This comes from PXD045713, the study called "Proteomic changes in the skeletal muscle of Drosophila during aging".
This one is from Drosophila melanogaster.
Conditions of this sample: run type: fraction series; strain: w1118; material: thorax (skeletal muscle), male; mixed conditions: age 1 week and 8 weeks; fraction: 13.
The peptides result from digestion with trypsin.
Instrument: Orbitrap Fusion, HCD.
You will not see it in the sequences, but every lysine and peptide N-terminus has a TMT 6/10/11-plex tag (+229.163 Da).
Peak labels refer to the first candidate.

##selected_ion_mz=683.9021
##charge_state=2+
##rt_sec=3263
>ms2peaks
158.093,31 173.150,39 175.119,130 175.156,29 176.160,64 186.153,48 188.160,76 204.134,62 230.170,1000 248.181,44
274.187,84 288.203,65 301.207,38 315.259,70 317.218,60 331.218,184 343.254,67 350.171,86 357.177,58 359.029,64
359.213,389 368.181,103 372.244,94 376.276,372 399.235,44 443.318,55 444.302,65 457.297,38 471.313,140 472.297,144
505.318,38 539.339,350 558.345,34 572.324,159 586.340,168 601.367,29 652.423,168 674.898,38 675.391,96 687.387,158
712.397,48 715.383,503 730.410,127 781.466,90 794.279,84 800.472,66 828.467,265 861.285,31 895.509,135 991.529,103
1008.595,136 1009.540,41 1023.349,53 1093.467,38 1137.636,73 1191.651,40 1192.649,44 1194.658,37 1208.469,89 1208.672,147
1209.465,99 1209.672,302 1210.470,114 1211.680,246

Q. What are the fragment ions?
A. 230.170 is intact tag; 331.218 is a1; 357.177 is int LNE; 359.213 is b1; 376.276 is y1; 444.302 is a2; 472.297 is b2; 539.339 is y2; 558.345 is a3; 586.340 is b3; 652.423 is y3; 674.898 is precursor-H2O++; 675.391 is precursor-NH3++; 687.387 is a4; 715.383 is b4; 781.466 is y4; 800.472 is a5; 828.467 is b5; 895.509 is y5; 991.529 is b6; 1008.595 is y6

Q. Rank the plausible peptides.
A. ELNEIYK [very high]

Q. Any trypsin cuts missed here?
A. The peptide contains none.

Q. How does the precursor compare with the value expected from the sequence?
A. From the calculated m/z, 683.9028, an error of -1.0 ppm follows.

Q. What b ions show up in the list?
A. b1, b2, b3, b4, b5 and b6.

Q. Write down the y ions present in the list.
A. y1, y2, y3, y4, y5 and y6.